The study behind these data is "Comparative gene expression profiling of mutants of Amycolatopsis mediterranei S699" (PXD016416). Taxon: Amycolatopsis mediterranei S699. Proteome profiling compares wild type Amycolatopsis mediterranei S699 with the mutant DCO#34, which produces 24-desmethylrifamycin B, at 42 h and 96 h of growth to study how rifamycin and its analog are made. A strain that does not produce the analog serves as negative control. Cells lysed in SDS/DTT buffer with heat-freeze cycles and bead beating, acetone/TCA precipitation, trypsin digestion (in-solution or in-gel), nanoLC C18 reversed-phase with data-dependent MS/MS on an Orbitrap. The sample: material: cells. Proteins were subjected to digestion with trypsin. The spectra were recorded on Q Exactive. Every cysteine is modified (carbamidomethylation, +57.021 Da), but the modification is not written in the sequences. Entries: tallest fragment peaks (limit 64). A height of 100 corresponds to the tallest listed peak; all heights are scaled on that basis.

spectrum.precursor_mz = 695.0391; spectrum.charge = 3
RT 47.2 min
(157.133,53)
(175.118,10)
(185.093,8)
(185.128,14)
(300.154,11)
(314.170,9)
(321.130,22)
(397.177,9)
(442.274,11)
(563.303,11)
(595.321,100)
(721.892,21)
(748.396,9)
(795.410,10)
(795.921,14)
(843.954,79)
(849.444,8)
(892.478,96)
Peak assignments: 175.12 (y1), 442.27 (y4), 721.89 (y12++), 795.41 (y13++), 843.95 (y14++), 892.48 (y15++), 595.32 (y15+++), 185.13 (b2), 300.15 (b3), 748.40 (b13-NH3++), 157.13 (a2)
Ranking: {"ALDPPFLQRPETFEPAVR": "90%"}
Mods: none; Chemical formula: C96H147N25O27; Calculated mass: 2082.0898 Da; Precursor error: +2.7 ppm; Backbone bonds with an ion: 7 of 17; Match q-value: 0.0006; From protein: Cytochrome P450 (RAM_41040, A0A9R0P5P2); Position in protein: 173-190; Taxon: Amycolatopsis mediterranei; Observed mass: 2082.095 Da